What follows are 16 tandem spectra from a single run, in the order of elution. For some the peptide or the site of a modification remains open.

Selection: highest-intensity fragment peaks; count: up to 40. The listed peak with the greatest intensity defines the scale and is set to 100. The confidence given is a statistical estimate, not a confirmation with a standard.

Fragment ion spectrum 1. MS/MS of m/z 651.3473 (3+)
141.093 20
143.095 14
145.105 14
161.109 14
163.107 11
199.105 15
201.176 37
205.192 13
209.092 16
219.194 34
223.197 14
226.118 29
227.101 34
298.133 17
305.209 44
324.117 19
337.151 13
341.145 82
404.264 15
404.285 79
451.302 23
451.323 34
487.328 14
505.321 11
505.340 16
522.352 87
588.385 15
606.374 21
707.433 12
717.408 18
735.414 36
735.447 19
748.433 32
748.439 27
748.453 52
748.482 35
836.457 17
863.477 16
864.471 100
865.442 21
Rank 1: [+304.2054]-VTTEEPQDPEAK[+304.2054] (prob. 0.99)
Formula: C70[13C]14H138N20[15N]2O30 | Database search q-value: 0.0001 | Species: Arachis hypogaea
Ion assignments: PQD internal = 341.15, b1 = 404.29, y1 = 451.32, b2 = 505.32, y2 = 522.35, b3 = 606.37, b4-H2O = 717.41, b4 = 735.41, y4 = 748.45, y5 = 863.48, b5 = 864.47

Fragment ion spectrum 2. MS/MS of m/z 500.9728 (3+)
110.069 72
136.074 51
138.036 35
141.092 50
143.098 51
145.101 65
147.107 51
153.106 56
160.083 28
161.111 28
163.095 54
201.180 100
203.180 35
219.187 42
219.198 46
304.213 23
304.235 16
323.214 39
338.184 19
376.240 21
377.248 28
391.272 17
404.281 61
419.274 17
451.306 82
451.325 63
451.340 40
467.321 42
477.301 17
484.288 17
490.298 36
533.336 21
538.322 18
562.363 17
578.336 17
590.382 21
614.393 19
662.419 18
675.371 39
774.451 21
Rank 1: [+304.2054]-ANQGVLYK[+304.2054] (prob. 0.99)
Formula: C54[13C]14H113N17[15N]2O18 | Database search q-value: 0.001
Ion assignments: y1 = 451.33, b2 = 490.30, y2 = 614.39, b5 = 774.45

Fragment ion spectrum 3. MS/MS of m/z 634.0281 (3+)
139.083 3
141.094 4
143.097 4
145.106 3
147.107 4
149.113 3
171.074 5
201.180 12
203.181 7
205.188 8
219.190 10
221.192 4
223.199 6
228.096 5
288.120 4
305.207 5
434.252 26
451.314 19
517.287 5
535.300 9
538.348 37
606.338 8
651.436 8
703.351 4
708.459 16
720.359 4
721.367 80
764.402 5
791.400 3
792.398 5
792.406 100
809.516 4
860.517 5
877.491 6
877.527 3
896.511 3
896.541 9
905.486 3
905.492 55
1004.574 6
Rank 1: [+304.2054]-ETADALVSTGLSK[+304.2054] (prob. 0.99)
Formula: C68[13C]14H142N20[15N]2O28 | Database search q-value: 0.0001
Ion assignments: TAD internal = 288.12, b1 = 434.25, y1 = 451.31, b2-H2O = 517.29, b2 = 535.30, y2 = 538.35, b3 = 606.34, y3 = 651.44, b4-H2O = 703.35, y4 = 708.46, b4 = 721.37, b5 = 792.41, y5 = 809.52, a6 = 877.49, y6 = 896.54, b6 = 905.49, b7 = 1004.57

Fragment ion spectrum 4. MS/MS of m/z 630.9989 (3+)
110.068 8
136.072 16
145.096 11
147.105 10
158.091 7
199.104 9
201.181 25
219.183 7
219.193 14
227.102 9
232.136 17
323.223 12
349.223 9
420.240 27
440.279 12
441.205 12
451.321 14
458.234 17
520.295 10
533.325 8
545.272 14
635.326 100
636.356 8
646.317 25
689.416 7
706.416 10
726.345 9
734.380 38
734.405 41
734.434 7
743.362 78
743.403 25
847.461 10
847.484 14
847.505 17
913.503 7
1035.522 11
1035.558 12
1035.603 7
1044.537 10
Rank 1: [+304.2054]-SQDVIMGLPTSPEGR (prob. 0.99)
Formula: C73[13C]7H135N22[15N]O27S | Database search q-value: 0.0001
Ion assignments: y1-NH3 = 158.09, PE internal = 227.10, y2 = 232.14, y4-NH3 = 441.21, y4 = 458.23, b2 = 520.30, y5 = 545.27, b3 = 635.33, y6 = 646.32, y7-NH3 = 726.35, b4 = 734.41, y7 = 743.36, b5 = 847.48, b7 = 1035.56

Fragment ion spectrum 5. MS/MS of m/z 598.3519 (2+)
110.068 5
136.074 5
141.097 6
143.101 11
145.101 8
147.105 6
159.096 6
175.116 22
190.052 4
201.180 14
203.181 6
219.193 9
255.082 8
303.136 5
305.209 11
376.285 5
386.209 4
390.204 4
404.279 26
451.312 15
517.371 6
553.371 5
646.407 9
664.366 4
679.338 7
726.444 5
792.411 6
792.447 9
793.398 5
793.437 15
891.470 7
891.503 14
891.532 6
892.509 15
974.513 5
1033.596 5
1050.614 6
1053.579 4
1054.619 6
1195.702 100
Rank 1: [+304.2054]-VIEFVER (prob. 0.90)
Formula: C48[13C]7H90N13[15N]O15 | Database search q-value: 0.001
Ion assignments: y1 = 175.12, whole tag = 305.21, a1 = 376.29, y3-NH3 = 386.21, b1 = 404.28, b2 = 517.37, b3 = 646.41, y5 = 679.34, y6 = 792.41

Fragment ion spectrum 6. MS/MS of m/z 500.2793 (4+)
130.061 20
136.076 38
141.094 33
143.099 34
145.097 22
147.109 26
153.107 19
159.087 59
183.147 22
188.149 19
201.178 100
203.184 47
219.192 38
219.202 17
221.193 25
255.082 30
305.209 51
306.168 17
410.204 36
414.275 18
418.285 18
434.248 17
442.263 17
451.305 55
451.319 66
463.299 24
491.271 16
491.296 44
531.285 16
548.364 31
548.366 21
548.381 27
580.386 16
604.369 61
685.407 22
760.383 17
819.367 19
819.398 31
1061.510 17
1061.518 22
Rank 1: [+304.2054]-HFDDLELLMEK[+304.2054] (prob. 0.90)
Formula: C76[13C]14H144N20[15N]2O26S | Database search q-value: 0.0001
Ion assignments: b4²⁺ = 410.20, a1 = 414.28, b1 = 442.26, y1 = 451.32, b4 = 819.40, b6 = 1061.52

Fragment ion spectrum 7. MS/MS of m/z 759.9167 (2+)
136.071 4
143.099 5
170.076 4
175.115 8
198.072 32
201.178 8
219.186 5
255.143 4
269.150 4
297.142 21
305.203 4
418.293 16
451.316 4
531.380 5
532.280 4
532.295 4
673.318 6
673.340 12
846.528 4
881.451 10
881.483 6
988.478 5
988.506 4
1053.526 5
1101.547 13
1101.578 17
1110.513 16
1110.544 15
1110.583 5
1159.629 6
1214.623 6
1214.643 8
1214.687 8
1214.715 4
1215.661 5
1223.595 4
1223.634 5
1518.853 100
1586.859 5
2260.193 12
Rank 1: [+304.2054]-ILSLDYTSFR (prob. 0.90)
Formula: C63[13C]7H111N16[15N]O20 | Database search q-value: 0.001
Ion assignments: b1 = 418.29, b2 = 531.38, y5 = 673.34, b5 = 846.53, y8 = 988.48, y9 = 1101.55, p = 1518.85

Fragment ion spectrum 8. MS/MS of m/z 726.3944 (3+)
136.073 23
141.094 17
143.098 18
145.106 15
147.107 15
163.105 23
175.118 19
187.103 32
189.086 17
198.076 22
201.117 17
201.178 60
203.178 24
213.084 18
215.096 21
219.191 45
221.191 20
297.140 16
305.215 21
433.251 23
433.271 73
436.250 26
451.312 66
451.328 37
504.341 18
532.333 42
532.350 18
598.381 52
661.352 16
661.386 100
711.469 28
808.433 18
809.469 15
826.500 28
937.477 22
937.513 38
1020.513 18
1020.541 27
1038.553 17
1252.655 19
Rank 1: [+304.2054]-QVEFETVDVDLFK[+304.2054] (prob. 0.99)
Formula: C86[13C]14H157N21[15N]2O30 | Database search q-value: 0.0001
Ion assignments: b1 = 433.27, y1 = 451.31, a2 = 504.34, b2 = 532.33, y2 = 598.38, b3 = 661.39, y3 = 711.47, y4-NH3 = 809.47, y4 = 826.50, b5 = 937.48, b6-H2O = 1020.54, b6 = 1038.55, b8 = 1252.66

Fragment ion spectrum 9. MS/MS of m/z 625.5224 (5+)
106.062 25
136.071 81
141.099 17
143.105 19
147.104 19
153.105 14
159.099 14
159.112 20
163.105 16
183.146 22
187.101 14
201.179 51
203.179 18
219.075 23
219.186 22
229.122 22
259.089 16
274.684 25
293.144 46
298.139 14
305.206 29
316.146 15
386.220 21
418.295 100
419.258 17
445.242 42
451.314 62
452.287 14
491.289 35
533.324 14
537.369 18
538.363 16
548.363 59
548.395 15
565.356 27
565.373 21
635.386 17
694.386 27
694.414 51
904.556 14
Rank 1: [+304.2054]-LFEPIYDQTDGGDGYVSVEVSPK[+304.2054] (prob. 0.90)
Formula: C127[13C]14H215N31[15N]2O46 | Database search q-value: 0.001 | Species: Arachis hypogaea
Ion assignments: y2²⁺ = 274.68, b1 = 418.30, y1 = 451.31, a2 = 537.37, y2 = 548.36, b2 = 565.37, b3 = 694.41, b5 = 904.56

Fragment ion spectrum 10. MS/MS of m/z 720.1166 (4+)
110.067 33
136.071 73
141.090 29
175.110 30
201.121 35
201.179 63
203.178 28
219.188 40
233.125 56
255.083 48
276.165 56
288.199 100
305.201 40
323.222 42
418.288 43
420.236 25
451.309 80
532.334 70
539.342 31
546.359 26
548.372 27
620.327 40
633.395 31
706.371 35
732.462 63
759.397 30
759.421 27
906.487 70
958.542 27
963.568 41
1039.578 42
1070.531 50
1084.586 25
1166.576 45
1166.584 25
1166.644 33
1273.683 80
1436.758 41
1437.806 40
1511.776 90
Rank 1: [+304.2054]-LQSVHSTFSYGVTPYFLENDIR (prob. 0.90)
Formula: C125[13C]7H197N32[15N]O39 | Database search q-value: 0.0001
Ion assignments: y2 = 288.20, b2 = 546.36, b3 = 633.40, b4 = 732.46, y6 = 759.40, b7-H2O = 1039.58, y20²⁺ = 1166.58, y9 = 1166.58, b9-H2O = 1273.68, b10-H2O = 1436.76, b11 = 1511.78

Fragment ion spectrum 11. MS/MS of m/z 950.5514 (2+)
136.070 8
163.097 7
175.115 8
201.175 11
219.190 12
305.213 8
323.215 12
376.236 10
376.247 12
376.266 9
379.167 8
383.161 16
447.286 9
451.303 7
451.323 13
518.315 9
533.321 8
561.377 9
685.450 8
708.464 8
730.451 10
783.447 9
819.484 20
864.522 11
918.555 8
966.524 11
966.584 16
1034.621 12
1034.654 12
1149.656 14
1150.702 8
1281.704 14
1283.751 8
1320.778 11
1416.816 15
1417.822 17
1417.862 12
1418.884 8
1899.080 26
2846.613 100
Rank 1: [+304.2054]-AEIYANLLGSLK[+304.2054] (prob. 0.80) / [+304.2054]-AAALGRGAATTGFK[+304.2054] (prob. 0.05)
Ion assignments, assuming the first: whole tag = 305.21, b1 = 376.25, y1 = 451.32, y4 = 708.46, b6 = 966.52

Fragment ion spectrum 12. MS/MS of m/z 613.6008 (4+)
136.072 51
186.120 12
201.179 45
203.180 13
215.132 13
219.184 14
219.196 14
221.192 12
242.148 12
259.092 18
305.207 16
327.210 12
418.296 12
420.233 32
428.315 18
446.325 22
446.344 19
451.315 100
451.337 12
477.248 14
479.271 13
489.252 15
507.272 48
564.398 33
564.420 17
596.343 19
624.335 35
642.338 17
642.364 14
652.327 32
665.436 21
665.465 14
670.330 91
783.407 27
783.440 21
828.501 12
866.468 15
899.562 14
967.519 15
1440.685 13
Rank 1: [+304.2054]-DSYITTLNVLQAYTLK[+304.2054] (prob. 0.99)
Formula: C98[13C]14H183N25[15N]2O33 | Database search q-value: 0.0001
Ion assignments: imm. Y = 136.07, LQ internal = 242.15, b1 = 420.23, y1 = 451.32, a2 = 479.27, b2-H2O = 489.25, b2 = 507.27, y2 = 564.40, a3 = 642.34, b3-H2O = 652.33, y3 = 665.44, b3 = 670.33, b4 = 783.41, y4 = 828.50, b5-H2O = 866.47, y5 = 899.56, b6-H2O = 967.52

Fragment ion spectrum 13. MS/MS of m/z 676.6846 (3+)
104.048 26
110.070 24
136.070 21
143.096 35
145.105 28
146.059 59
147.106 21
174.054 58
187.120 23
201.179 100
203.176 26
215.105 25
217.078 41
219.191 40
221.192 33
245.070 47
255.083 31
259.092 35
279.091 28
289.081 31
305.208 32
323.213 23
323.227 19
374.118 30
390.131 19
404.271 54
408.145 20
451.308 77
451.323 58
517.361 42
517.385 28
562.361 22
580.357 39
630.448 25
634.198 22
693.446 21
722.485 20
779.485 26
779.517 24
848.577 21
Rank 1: [+42.0106]-MDEEYDVIVLGTGLK[+304.2054] (prob. 0.90)
Formula: C83[13C]7H146N19[15N]O30S | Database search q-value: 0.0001
Ion assignments: b2 = 289.08, a3 = 390.13, y1 = 451.32, y4 = 722.49, y5 = 779.49

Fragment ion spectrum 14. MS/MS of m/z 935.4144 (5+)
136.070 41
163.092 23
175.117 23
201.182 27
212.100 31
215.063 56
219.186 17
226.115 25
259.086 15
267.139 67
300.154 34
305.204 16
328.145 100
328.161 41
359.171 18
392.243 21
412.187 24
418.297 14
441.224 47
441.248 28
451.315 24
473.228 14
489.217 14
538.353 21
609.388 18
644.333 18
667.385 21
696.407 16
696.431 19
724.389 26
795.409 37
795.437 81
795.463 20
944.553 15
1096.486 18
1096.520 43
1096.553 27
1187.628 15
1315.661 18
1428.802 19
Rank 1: [+304.2054]-SFQGAPQEGIPNFDNQQYYQTMQQVMQNPNFMTMAER (prob. 0.60)
Ion assignments: y1 = 175.12, b1 = 392.24, b4 = 724.39, y9 = 1096.49

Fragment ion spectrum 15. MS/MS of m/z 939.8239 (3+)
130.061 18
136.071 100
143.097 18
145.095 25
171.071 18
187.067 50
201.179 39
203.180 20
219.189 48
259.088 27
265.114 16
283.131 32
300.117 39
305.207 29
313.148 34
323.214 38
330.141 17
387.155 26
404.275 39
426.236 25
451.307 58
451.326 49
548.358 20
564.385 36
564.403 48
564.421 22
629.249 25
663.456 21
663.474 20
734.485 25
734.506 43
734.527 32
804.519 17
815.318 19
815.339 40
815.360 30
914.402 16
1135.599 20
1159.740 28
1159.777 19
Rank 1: [+42.0106]-AGESQNWVLMVTAQTPTNIAVIK[+304.2054] (prob. 0.90)
Formula: C118[13C]7H205N32[15N]O38S | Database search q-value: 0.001
Ion assignments: b3 = 300.12, SQN internal = 330.14, b4 = 387.16, PTNI internal = 426.24, y1 = 451.33, y2 = 564.40, b6 = 629.25, y3 = 663.47, y4 = 734.51, b7 = 815.34, b8 = 914.40, y8 = 1159.74

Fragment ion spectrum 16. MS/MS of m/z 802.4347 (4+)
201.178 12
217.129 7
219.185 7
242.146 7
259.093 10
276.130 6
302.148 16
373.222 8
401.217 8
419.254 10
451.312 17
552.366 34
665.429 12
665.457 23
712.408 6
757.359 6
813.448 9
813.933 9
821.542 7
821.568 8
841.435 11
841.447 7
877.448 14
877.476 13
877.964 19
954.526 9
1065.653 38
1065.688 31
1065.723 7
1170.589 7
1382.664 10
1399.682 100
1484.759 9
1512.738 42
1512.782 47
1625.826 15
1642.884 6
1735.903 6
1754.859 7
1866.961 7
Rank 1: [+304.2054]-NVGHEISENDLLQLFQPFGVITK[+304.2054] (prob. 0.99)
Formula: C132[13C]14H232N36[15N]2O42 | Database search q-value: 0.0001
Ion assignments: PFG internal = 302.15, PFGV internal = 401.22, b1 = 419.25, y1 = 451.31, y2 = 552.37, y3 = 665.46, b4 = 712.41, a5 = 813.45, y5 = 821.54, b5 = 841.45, b13²⁺ = 877.45, b6 = 954.53, y7 = 1065.65, b8 = 1170.59, b10-NH3 = 1382.66, b10 = 1399.68, a11 = 1484.76, b11 = 1512.74, b12 = 1625.83, b13-H2O = 1735.90, b14 = 1866.96

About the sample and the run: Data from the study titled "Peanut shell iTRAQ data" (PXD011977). Sample species: Arachis hypogaea. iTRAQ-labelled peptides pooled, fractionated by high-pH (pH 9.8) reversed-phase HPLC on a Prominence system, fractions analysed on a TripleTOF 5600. Recorded for this sample: run type: fraction series; material: shell; extract: high-pH reversed-phase peptide fraction; itraq channels: mixed treatment conditions. Protein cleavage by trypsin. MS used: TripleTOF 5600.